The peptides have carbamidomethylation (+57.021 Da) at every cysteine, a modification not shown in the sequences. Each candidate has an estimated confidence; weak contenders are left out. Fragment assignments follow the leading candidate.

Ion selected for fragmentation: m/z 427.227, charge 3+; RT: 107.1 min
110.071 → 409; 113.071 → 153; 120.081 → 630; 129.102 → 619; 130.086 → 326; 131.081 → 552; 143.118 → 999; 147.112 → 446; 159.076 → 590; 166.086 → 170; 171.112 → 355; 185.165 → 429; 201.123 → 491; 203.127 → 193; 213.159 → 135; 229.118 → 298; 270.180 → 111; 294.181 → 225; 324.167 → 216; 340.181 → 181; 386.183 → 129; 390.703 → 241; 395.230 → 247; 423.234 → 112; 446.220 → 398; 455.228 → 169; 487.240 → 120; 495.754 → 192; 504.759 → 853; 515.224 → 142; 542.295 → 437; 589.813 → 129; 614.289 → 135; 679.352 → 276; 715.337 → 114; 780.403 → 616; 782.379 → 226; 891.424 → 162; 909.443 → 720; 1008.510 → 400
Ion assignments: 147.112 [y(1) +K], 294.181 [y(2) +F], 395.230 [y(3) +T], 542.295 [y(4) +F], 679.352 [y(5) +H], 340.181 [y(5) 2+], 780.403 [y(6) +T], 390.703 [y(6) 2+], 909.443 [y(7) +E], 455.228 [y(7) 2+], 1008.510 [y(8) +V], 504.759 [y(8) 2+], 589.813 [y(10) 2+ +GI], 159.076 [b(2) +TG], 129.102 [y(1)-H2O], 130.086 [y(1)-NH3], 891.424 [y(7)-H2O], 446.220 [y(7)-H2O 2+], 495.754 [y(8)-H2O 2+], 131.081 [a(2)], 143.118 [internal GI-CO], 171.112 [internal GI], 185.165 [internal IV-CO], 201.123 [internal VE-CO], 213.159 [internal IV], 229.118 [internal VE], 270.180 [internal GIV], 386.183 [internal THF], 515.224 [internal ETHF], 110.071 [immonium H], 120.081 [immonium F]
Possible identities:
#1 TGIVETHFTFK 0.99
Mods: none
Chemical formula: C60H90N14O17
Backbone bonds with an ion: 10 of 10
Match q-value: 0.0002
Cleavage: one end was not made by the enzyme
Order not shown by the fragments: none

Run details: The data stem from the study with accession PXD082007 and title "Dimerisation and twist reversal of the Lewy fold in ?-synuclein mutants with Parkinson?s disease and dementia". The sample analysed here came from Homo sapiens. Conditions of this sample: material: brain; extract: sarkosyl-insoluble fraction; method: label-free LC-MS/MS, Q Exactive Plus. The enzyme used for digestion was trypsin. MS/MS fragmentation: HCD.